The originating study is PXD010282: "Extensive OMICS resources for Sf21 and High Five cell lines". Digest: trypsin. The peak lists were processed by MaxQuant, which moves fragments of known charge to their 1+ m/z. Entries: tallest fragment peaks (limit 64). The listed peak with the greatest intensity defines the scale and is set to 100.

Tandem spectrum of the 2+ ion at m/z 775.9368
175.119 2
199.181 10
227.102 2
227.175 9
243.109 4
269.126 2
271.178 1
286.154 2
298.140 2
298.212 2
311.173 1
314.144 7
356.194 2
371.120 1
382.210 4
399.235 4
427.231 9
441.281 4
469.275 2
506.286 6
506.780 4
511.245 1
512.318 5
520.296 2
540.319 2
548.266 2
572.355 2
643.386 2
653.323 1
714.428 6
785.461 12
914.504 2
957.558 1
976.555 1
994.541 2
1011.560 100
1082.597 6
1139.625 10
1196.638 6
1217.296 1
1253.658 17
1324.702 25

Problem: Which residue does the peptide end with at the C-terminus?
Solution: Arginine, i.e. R.

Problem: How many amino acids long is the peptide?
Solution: Its length is 18 residues.

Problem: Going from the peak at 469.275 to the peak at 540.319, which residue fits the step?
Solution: The gap comes to 71.044. The residue that fits is alanine (A), residue mass 71.037.

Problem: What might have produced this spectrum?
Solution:
#1 LLAGGGAPEAAAAAALAR (99%)

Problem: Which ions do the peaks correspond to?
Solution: 175.119 (y(1)), 199.181 (a(2)), 227.102 (internal PE), 227.175 (b(2)), 243.109 (internal AGGG), 298.140 (internal APE), 298.212 (b(3)), 441.281 (a(6)), 469.275 (b(6)), 506.286 (y(11)(2+)), 512.318 (a(7)), 540.319 (b(7)), 572.355 (y(6)), 643.386 (y(7)), 714.428 (y(8)), 785.461 (y(9)), 914.504 (y(10)), 994.541 (y(11)-NH3), 1011.560 (y(11)), 1082.597 (y(12)), 1139.625 (y(13)), 1196.638 (y(14)), 1253.658 (y(15)), 1324.702 (y(16))

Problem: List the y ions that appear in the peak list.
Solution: y1, y6, y7, y8, y9, y10, y11, y12, y13, y14, y15 and y16.

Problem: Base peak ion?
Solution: Ion y(11) is the peak at m/z 1011.560: the last 11 residues (PEAAAAAALAR), charge 1+.